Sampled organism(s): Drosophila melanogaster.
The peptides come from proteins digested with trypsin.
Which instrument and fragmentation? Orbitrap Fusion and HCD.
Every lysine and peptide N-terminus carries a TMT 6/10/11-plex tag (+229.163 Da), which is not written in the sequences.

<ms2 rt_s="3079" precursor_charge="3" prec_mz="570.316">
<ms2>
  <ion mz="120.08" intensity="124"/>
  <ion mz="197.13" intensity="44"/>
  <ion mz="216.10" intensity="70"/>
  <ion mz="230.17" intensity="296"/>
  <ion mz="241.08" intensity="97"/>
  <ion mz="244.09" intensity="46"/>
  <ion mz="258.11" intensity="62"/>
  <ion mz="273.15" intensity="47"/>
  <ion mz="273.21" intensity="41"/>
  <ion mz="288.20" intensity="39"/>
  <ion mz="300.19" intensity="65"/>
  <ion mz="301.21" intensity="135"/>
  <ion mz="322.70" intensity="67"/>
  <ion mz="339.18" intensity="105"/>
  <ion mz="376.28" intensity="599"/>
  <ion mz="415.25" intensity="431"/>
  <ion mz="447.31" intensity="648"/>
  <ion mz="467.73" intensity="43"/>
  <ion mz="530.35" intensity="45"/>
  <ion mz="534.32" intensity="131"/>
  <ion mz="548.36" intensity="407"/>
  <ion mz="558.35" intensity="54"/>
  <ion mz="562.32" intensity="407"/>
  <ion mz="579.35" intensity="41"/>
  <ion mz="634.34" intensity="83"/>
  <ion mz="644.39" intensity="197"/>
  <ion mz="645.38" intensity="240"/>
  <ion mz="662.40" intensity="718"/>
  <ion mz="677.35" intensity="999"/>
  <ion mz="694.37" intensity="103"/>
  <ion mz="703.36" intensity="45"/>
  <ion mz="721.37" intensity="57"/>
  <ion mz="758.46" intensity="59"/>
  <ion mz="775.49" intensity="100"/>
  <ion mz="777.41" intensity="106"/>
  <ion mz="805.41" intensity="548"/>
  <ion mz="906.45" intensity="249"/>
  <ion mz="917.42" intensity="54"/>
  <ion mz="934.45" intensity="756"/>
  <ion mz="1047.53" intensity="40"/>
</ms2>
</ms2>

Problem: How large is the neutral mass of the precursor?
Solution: Mass (neutral) 1707.926 Da, computed as (m/z − 1.00728) × 3.

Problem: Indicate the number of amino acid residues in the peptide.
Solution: Residue count: 11.

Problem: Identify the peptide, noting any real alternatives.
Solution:
1) ANFDQEINTAK: very high, 99%

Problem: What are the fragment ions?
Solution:
120.08  imm F
216.10  int(NT)
230.17  whole tag
244.09  int(DQ)
258.11  int(QE)
273.21  a1
301.21  b1
322.70  y4-H2O^2
376.28  y1
415.25  b2
447.31  y2
530.35  y3-H2O
534.32  a3
548.36  y3
562.32  b3
644.39  y4-H2O
645.38  y4-NH3
662.40  y4
677.35  b4
758.46  y5-NH3
775.49  y5
777.41  a5
805.41  b5
906.45  a6
917.42  b6-NH3
934.45  b6
1047.53  b7

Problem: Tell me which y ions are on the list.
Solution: y1, y2, y3, y4 and y5.

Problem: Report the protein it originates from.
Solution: Flotillin-2 (Flo2, O61492), residues 237 to 247.

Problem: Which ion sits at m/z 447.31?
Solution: m/z 447.31 is identified as y2, representing the last 2 residues (AK), charge 1+.

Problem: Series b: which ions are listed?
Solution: b1, b2, b3, b4, b5, b6 and b7.